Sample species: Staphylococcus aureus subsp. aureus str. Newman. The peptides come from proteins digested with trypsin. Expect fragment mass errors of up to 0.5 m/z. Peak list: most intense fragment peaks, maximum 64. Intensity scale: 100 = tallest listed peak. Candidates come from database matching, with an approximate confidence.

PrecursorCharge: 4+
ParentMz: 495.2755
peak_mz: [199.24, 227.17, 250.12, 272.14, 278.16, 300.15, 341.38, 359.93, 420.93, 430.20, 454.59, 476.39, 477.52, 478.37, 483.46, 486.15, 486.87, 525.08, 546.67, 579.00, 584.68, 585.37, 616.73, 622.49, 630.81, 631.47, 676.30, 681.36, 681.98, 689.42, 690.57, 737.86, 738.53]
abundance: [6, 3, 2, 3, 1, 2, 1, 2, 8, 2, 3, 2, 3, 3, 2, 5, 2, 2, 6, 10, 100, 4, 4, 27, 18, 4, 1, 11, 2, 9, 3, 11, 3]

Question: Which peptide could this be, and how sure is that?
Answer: LLNYITPDK(+8)VHVMYAGK(+8)
P(correct): 99%

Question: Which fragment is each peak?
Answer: 584.68 = y15^3+, 622.49 = y16^3+ or y11-NH3^2+, 630.81 = y11^2+, 737.86 = y13^2+, 681.36 = y12^2+, 579.00 = y15-H2O^3+ or y15-NH3^3+, 199.24 = a2, 227.17 = b2

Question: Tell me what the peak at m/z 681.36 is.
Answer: mz=681.36; ion=y12^2+; description=the last 12 residues (TPDKVHVMYAGK), charge 2+